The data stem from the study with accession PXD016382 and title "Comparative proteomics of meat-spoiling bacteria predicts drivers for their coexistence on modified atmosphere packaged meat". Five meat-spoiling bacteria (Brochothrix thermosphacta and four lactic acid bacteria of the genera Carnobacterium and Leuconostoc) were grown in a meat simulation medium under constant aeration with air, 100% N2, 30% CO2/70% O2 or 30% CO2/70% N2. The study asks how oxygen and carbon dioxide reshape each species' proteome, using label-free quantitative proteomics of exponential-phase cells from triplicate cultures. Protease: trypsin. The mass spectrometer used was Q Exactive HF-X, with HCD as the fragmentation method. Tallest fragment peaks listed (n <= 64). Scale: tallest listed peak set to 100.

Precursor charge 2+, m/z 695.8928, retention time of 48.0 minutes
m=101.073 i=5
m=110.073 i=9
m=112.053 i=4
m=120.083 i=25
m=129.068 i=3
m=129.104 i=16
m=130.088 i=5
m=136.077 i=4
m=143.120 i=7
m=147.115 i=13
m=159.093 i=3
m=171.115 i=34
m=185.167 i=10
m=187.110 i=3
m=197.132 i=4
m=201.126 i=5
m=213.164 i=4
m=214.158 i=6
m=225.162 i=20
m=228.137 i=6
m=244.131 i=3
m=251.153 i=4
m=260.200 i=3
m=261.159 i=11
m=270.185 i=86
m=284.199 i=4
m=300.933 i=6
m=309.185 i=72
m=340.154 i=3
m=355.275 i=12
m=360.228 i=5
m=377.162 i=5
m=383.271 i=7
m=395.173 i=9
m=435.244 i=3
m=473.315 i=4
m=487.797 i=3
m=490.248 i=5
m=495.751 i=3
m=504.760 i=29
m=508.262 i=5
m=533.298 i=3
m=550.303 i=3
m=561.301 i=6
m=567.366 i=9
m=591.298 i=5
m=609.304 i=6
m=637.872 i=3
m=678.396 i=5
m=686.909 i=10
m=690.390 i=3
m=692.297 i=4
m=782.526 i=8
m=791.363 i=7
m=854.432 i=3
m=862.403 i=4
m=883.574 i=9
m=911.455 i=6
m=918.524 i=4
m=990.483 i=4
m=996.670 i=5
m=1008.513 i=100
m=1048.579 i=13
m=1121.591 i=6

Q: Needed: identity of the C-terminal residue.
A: K (lysine).

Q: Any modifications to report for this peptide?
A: Modifications to report: none.

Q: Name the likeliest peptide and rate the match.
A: VAVIPGSSFSEVAK (prob. 0.99)

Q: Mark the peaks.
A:
* 147.115 = y(1)
* 533.298 = y(5)
* 854.432 = y(8)
* 911.455 = y(9)
* 1008.513 = y(10)
* 504.760 = y(10)++
* 1121.591 = y(11)
* 561.301 = y(11)++
* 171.115 = b(2)
* 270.185 = b(3)
* 383.271 = b(4)
* 129.104 = y(1)-H2O
* 130.088 = y(1)-NH3
* 201.126 = y(2)-NH3
* 495.751 = y(10)-H2O++
* 143.120 = a(2)
* 355.275 = a(4)
* 185.167 = internal VI-CO
* 213.164 = internal VI
* 284.199 = internal AVI
* 120.083 = imm(F)

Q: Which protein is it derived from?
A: Aminotransferase (KII88_00870, A0AB35FWW1, Leuconostoc gelidum), residues 348 to 361; number of other genes with the same peptide: 2.

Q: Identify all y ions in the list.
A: y1, y5, y8, y9, y10 and y11.

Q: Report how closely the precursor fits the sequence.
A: Taking 695.8825 as the calculated m/z, the error equals +14.8 ppm.